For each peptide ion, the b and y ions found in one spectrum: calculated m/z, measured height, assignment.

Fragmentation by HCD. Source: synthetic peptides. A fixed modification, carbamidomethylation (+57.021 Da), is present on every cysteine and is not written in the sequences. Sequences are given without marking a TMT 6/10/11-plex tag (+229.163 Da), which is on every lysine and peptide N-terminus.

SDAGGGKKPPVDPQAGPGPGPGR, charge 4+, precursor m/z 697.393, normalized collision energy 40
1) 175.1190: 0.030 = y1
2) 242.1373: 0.020 = y5++
3) 317.2022: 0.020 = b1
4) 319.1745: 0.030 = y7++
5) 329.1932: 0.020 = y3
6) 386.2146: 0.020 = y4
7) 432.2292: 0.100 = b2
8) 463.6203: 0.100 = b8+++
9) 483.2674: 0.060 = y5
10) 495.7594: 0.010 = y11++
11) 495.9713: 0.040 = b9+++
12) 503.2663: 0.020 = b3
13) 516.2979: 0.020 = b7++
14) 540.2889: 0.050 = y6
15) 561.3450: 0.070 = b11+++
16) 599.6873: 1.000 = b12+++
17) 632.0382: 0.020 = b13+++
18) 637.3416: 0.100 = y7
19) 674.7244: 0.060 = b14+++
20) 694.3631: 0.130 = y8
21) 694.9269: 0.060 = b8++
22) 698.4034: 0.020 = b15+++
23) 699.8599: 0.020 = y15++
24) 717.4106: 0.030 = b16+++
25) 765.4002: 0.130 = y9
26) 785.7814: 0.020 = y21+++
27) 841.5139: 0.020 = b11++
28) 871.4849: 0.020 = b22+++
29) 878.4888: 0.050 = y16++
30) 893.4588: 0.040 = y10
31) 899.0273: 0.120 = b12++
32) 990.5115: 0.820 = y11
33) 1031.5886: 0.010 = b7
34) 1075.6123: 0.020 = b16++
35) 1105.5385: 0.040 = y12
36) 1301.6597: 0.020 = y14
37) 1398.7124: 0.040 = y15

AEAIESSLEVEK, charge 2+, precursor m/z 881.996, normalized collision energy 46
1) 301.2073: 0.450 = b1
2) 376.2757: 0.240 = y1
3) 430.2499: 1.000 = b2
4) 501.2870: 0.730 = b3
5) 505.3183: 0.110 = y2
6) 604.3867: 0.070 = y3
7) 614.3711: 0.250 = b4
8) 733.4293: 0.030 = y4
9) 743.4137: 0.190 = b5
10) 830.4457: 0.100 = b6
11) 917.4777: 0.060 = b7
12) 1030.5618: 0.010 = b8
13) 1159.6044: 0.020 = b9

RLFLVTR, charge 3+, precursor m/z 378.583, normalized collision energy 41
1) 175.1190: 1.000 = y1
2) 193.6393: 0.460 = b1++
3) 250.1813: 0.120 = b2++
4) 276.1666: 0.390 = y2
5) 323.7155: 0.330 = b3++
6) 375.2350: 0.630 = y3
7) 380.2576: 0.160 = b4++
8) 386.2713: 0.090 = b1
9) 429.7918: 0.030 = b5++
10) 488.3191: 0.440 = y4
11) 499.3554: 0.040 = b2
12) 635.3875: 0.220 = y5
13) 646.4238: 0.110 = b3
14) 748.4716: 0.150 = y6
15) 759.5079: 0.080 = b4

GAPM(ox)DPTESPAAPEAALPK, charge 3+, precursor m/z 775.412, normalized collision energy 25
1) 358.2288: 0.050 = b2
2) 376.2757: 0.050 = y1
3) 473.3285: 1.000 = y2
4) 477.7947: 0.240 = y7++
5) 513.3133: 0.030 = y8++
6) 586.4125: 0.160 = y3
7) 597.3582: 0.090 = y10++
8) 602.3170: 0.050 = b4
9) 640.8742: 0.020 = y11++
10) 657.4497: 0.140 = y4
11) 717.3439: 0.190 = b5
12) 728.4868: 0.080 = y5
13) 857.5294: 0.030 = y6
14) 915.4443: 0.050 = b7
15) 954.5822: 0.510 = y7
16) 1025.6193: 0.020 = y8
17) 1044.4869: 0.180 = b8
18) 1131.5189: 0.260 = b9
19) 1193.7091: 0.040 = y10
20) 1280.7412: 0.010 = y11
21) 1299.6089: 0.060 = b11
22) 1370.6460: 0.380 = b12

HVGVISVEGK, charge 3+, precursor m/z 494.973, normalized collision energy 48
1) 184.1182: 0.050 = b1++
2) 188.6415: 0.010 = y1++
3) 217.1522: 0.020 = y2++
4) 233.6524: 0.090 = b2++
5) 262.1631: 0.390 = b3++
6) 311.6974: 0.060 = b4++
7) 367.2291: 1.000 = b1
8) 368.2394: 0.150 = b5++
9) 376.2757: 0.170 = y1
10) 433.2972: 0.470 = y2
11) 466.2975: 0.260 = b2
12) 523.3190: 0.780 = b3
13) 562.3398: 0.260 = y3
14) 622.3874: 0.230 = b4
15) 661.4082: 0.040 = y4
16) 735.4715: 0.020 = b5
17) 748.4402: 0.050 = y5

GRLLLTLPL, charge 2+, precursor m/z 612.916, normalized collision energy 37
1) 132.1019: 0.160 = y1
2) 229.1547: 1.000 = y2
3) 287.1917: 0.030 = b1
4) 442.3000: 0.150 = b6++
5) 443.2928: 0.120 = b2
6) 498.8420: 0.090 = b7++
7) 556.3768: 0.020 = b3
8) 669.4545: 0.030 = y6
9) 782.5386: 0.030 = y7
10) 883.5927: 0.130 = b6
11) 996.6767: 0.060 = b7

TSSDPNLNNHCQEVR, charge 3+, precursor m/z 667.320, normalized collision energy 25
1) 175.1190: 0.070 = y1
2) 274.1874: 0.230 = y2
3) 414.6927: 0.080 = y6++
4) 471.7141: 0.060 = y7++
5) 531.2885: 0.050 = y4
6) 585.2776: 0.070 = y9++
7) 620.3089: 0.760 = b4
8) 690.8255: 1.000 = y11++
9) 691.3192: 0.700 = y5
10) 828.3781: 0.070 = y6
11) 831.4046: 0.170 = b6
12) 863.8862: 0.270 = b13++
13) 913.4205: 0.090 = b14++
14) 1056.4640: 0.090 = y8

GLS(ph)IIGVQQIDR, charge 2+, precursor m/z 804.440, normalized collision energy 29
1) 175.1190: 1.000 = y1
2) 287.1917: 0.200 = b1
3) 290.1459: 0.080 = y2
4) 400.2757: 0.350 = b2
5) 403.2299: 0.060 = y3
6) 531.2885: 0.090 = y4
7) 567.2741: 0.070 = b3
8) 659.3471: 0.130 = y5
9) 680.3582: 0.020 = b4
10) 758.4155: 0.060 = y6
11) 793.4422: 0.230 = b5
12) 815.4370: 0.490 = y7
13) 850.4637: 0.060 = b6
14) 928.5211: 0.290 = y8
15) 949.5321: 0.110 = b7
16) 1041.6051: 0.320 = y9
17) 1077.5907: 0.040 = b8
18) 1205.6493: 0.030 = b9
19) 1208.6035: 0.040 = y10
20) 1433.7603: 0.090 = b11

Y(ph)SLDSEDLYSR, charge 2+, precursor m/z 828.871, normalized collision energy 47
1) 175.1190: 0.900 = y1
2) 262.1510: 0.270 = y2
3) 425.2143: 0.180 = y3
4) 435.2036: 0.030 = y7++
5) 473.1999: 0.420 = b1
6) 538.2984: 1.000 = y4
7) 560.2319: 0.400 = b2
8) 653.3253: 0.160 = y5
9) 673.3160: 0.210 = b3
10) 782.3679: 0.030 = y6
11) 788.3429: 0.530 = b4
12) 869.4000: 0.200 = y7
13) 875.3749: 0.090 = b5
14) 984.4269: 0.050 = y8
15) 1004.4175: 0.060 = b6
16) 1119.4445: 0.260 = b7

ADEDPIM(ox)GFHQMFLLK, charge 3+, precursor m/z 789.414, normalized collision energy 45
1) 301.2073: 0.070 = b1
2) 376.2757: 0.310 = y1
3) 416.2343: 0.270 = b2
4) 489.3598: 0.200 = y2
5) 545.2769: 0.140 = b3
6) 602.4438: 0.110 = y3
7) 660.3038: 1.000 = b4
8) 749.5123: 0.090 = y4
9) 757.3566: 0.150 = b5
10) 870.4406: 0.110 = b6
11) 880.5527: 0.070 = y5
12) 1008.6113: 0.020 = y6
13) 1074.4974: 0.020 = b8

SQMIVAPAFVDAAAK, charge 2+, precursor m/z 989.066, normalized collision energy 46
1) 317.2022: 0.360 = b1
2) 376.2757: 0.260 = y1
3) 445.2608: 0.960 = b2
4) 447.3128: 0.190 = y2
5) 518.3500: 0.090 = y3
6) 576.3013: 1.000 = b3
7) 589.3871: 0.170 = y4
8) 689.3854: 0.510 = b4
9) 704.4140: 0.050 = y5
10) 788.4538: 0.190 = b5
11) 803.4824: 0.020 = y6
12) 859.4909: 0.090 = b6
13) 950.5508: 0.010 = y7
14) 1118.6407: 0.010 = y9

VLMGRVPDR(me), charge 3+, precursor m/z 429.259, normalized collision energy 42
1) 189.1346: 1.000 = y1
2) 201.1108: 0.050 = y3++
3) 304.1616: 0.080 = y2
4) 328.6956: 0.010 = y5++
5) 329.2386: 0.490 = b1
6) 357.2063: 0.030 = y6++
7) 393.7465: 0.170 = b5++
8) 401.2143: 0.470 = y3
9) 422.7265: 0.030 = y7++
10) 442.3227: 0.490 = b2
11) 479.2686: 0.100 = y8++
12) 500.2827: 0.150 = y4
13) 549.3206: 0.040 = b8++
14) 573.3632: 0.130 = b3
15) 630.3846: 0.090 = b4

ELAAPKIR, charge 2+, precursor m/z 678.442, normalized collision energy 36
1) 175.1190: 0.510 = y1
2) 288.2030: 0.030 = y2
3) 359.2128: 1.000 = b1
4) 371.7605: 0.050 = y4++
5) 407.2790: 0.050 = y5++
6) 442.7976: 0.050 = y6++
7) 472.2969: 0.480 = b2
8) 499.3396: 0.280 = y7++
9) 534.8445: 0.150 = b6++
10) 543.3340: 0.550 = b3
11) 591.3865: 0.260 = b7++
12) 614.3711: 0.550 = b4
13) 645.4609: 0.020 = y3
14) 742.5137: 0.550 = y4
15) 813.5508: 0.370 = y5
16) 884.5879: 0.670 = y6
17) 997.6720: 0.900 = y7
18) 1068.6818: 0.160 = b6